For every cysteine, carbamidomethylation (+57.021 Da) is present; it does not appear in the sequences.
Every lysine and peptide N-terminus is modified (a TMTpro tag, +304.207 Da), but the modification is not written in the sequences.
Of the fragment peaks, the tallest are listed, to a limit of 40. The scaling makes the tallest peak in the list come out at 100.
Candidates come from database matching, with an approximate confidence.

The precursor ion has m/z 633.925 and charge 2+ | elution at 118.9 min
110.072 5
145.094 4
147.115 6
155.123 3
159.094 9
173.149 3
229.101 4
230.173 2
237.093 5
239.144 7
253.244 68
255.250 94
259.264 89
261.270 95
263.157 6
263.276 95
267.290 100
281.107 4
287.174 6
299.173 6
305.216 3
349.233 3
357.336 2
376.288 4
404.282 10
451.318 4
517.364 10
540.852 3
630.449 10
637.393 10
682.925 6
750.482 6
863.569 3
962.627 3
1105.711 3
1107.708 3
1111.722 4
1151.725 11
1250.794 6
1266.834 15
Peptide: no peptide assigned
Neutral mass: 1265.835 Da

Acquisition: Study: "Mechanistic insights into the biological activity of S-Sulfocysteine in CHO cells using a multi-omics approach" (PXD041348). The biological source of the sample is Cricetulus griseus. Sample details: run type: fraction series; strain: CHO-K1 GS; material: cells; extract: tryptic peptides, high pH reversed-phase fraction; fraction: fraction 4. Digest: trypsin. Instrument for these spectra: timsTOF Pro.